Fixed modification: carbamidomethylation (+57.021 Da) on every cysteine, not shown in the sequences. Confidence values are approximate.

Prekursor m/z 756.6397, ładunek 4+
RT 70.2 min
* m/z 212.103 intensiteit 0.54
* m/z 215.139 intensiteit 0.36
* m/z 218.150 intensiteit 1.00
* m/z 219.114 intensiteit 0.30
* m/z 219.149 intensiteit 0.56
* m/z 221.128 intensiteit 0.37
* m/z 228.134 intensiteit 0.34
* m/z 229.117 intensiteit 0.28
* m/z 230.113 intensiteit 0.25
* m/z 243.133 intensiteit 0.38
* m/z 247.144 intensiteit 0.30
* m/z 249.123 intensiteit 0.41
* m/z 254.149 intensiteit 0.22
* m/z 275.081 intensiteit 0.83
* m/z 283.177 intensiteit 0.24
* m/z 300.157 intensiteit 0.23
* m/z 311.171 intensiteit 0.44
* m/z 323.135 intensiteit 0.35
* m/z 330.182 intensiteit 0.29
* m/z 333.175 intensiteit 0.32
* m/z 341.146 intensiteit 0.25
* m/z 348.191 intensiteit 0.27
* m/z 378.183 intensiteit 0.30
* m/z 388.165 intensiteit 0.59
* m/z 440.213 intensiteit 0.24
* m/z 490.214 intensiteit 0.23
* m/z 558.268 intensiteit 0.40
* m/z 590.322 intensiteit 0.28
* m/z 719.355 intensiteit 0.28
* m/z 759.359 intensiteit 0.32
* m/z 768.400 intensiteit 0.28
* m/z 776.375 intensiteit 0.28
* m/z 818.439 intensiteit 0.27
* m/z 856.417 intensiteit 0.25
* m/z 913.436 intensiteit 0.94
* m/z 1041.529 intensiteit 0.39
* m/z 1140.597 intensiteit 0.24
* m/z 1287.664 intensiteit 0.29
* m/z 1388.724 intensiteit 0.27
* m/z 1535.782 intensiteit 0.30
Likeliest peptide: unknown

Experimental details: Proteins were digested with trypsin. Fragmentation type: HCD.